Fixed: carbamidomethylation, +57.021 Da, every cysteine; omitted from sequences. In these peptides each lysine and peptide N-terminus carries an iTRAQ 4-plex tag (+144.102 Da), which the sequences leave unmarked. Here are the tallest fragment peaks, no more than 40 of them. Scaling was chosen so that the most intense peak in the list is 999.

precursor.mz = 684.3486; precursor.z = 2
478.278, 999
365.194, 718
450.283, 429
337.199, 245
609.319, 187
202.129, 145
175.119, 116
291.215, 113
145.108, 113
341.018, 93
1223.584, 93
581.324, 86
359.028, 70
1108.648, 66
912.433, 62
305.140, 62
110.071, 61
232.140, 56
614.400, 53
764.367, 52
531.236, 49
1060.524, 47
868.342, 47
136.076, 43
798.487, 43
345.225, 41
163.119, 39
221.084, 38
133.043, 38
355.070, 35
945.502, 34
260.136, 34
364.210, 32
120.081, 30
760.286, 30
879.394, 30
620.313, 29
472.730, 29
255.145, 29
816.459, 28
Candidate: YDESDNVLIR (confidence 90%)
Mass error: -1.8 ppm | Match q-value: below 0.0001 | Source protein: Mitochondrial import inner membrane translocase subunit TIM44 (Timm44, O35857) | Position in protein: 265-274 | Species: Mus musculus
Labelled peaks: {"imm Y": 136.076, "cleaved tag": 145.108, "y1": 175.119, "y5": 614.400, "y7": 816.459, "b6": 868.342, "y8": 945.502, "y9": 1060.524}

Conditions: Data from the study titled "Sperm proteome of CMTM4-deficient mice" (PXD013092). This sample is of Mus musculus origin. The sample: material: sperm; itraq mix: Cmtm4 knockout and wild type. Digestion: trypsin. The mass spectrometer was Q Exactive.